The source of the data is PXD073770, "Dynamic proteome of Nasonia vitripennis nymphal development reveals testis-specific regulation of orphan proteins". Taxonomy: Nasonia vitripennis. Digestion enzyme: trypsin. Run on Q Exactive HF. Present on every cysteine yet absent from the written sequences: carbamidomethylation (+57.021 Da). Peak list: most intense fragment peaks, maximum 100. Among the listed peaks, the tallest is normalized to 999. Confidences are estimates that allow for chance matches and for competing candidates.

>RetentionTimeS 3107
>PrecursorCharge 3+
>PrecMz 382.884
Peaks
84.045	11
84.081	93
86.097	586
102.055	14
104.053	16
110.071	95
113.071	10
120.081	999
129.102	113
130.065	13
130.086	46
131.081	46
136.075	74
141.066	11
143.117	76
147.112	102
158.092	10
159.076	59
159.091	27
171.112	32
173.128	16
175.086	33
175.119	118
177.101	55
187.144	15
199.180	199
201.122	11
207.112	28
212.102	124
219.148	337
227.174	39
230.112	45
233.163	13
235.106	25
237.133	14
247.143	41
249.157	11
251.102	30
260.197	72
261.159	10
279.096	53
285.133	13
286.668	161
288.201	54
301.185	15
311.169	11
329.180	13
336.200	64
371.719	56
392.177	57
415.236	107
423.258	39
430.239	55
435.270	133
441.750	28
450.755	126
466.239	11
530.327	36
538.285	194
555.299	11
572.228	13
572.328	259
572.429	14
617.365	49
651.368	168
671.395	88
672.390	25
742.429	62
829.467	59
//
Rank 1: FVASAVHFLR
Match confidence: 99%
Molecular formula: C55H83N15O12 | Calculated monoisotopic mass: 1145.6346 Da | Matched intensity: 68% | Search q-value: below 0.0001 | Species: Nasonia vitripennis
Peak identities: {"86.097": "Imm-L/I", "110.071": "Imm-H", "120.081": "Imm-F", "131.081": "int AS-CO", "141.066": "int AS-H2O", "143.117": "int VA-CO", "158.092": "y1-NH3", "159.076": "int AS", "171.112": "int VA", "175.119": "y1", "212.102": "int ASA-H2O", "219.148": "a2", "230.112": "int ASA", "233.163": "int FL-CO", "237.133": "int VH", "247.143": "b2", "261.159": "int FL", "285.133": "int HF", "286.668": "y4++", "288.201": "y2", "329.180": "int VASA", "336.200": "y5++", "371.719": "y6++", "415.236": "y7++", "435.270": "y3", "441.750": "y8-H2O++", "450.755": "y8++", "555.299": "y4-NH3", "572.328": "y4", "671.395": "y5", "742.429": "y6", "829.467": "y7"}